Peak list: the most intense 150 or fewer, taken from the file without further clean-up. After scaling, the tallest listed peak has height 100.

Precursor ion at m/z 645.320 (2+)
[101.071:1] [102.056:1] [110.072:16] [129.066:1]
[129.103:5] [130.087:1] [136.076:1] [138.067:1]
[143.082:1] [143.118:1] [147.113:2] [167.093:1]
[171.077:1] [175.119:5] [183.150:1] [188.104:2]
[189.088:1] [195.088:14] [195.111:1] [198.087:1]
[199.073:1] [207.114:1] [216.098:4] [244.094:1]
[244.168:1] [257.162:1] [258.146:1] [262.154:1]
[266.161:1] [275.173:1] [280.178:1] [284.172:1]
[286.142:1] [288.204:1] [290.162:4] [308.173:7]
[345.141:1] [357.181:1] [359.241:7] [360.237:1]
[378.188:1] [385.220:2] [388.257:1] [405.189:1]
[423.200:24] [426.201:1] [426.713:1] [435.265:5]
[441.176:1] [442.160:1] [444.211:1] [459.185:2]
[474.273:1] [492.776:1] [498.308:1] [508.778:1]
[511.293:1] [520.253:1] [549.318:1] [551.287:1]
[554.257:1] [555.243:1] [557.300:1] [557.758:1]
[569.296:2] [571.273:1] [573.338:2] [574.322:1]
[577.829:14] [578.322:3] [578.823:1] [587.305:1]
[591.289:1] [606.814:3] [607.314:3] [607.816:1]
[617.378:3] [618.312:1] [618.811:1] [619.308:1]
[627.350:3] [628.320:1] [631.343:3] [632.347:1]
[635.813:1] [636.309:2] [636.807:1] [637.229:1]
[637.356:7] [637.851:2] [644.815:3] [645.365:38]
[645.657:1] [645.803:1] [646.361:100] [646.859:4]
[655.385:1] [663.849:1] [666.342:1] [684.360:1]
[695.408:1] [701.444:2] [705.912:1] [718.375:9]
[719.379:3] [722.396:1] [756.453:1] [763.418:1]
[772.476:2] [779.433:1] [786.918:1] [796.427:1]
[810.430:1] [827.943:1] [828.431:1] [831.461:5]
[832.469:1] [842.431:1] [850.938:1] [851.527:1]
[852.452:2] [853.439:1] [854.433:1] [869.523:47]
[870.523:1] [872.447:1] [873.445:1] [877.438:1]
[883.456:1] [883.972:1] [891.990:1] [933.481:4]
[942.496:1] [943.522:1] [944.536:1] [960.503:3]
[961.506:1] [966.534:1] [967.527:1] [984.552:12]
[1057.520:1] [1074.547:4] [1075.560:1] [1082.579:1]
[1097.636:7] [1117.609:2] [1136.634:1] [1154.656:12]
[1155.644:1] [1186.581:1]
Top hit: NTNELSGGELQK (prob. 90%)
PTMs: none
Calculated monoisotopic mass: 1288.6259 Da
Bond coverage: 9 of 11
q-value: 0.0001
Measured neutral mass: 1288.625 Da
Ion assignments: [(147.113, "y1"), (275.173, "y2"), (388.257, "y3"), (574.322, "y5"), (631.343, "y6"), (718.375, "y7"), (831.461, "y8"), (960.503, "y9"), (1074.547, "y10"), (216.098, "b2"), (459.185, "b4"), (129.103, "y1-H2O"), (130.087, "y1-NH3"), (257.162, "y2-H2O"), (258.146, "y2-NH3"), (557.300, "y5-NH3"), (942.496, "y9-H2O"), (1057.520, "y10-NH3"), (198.087, "b2-H2O"), (199.073, "b2-NH3"), (441.176, "b4-H2O"), (442.160, "b4-NH3"), (554.257, "b5-H2O"), (555.243, "b5-NH3"), (188.104, "a2"), (101.071, "imm. Q"), (102.056, "imm. E"), (632.347, "y6 13C"), (719.379, "y7 13C"), (832.469, "y8 13C"), (961.506, "y9 13C"), (1075.560, "y10 13C")]

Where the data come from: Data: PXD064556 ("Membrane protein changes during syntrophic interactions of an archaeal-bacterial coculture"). The study covers Nitratidesulfovibrio vulgaris str. Hildenborough and Methanococcus maripaludis S2. Conditions of this sample: treatment: monoculture; material: whole cells; medium: CCMA medium, anaerobic, 37 °C; time: stationary phase. The digesting enzyme was trypsin. Spectra were acquired by HCD fragmentation; the instrument was Orbitrap Exploris 480.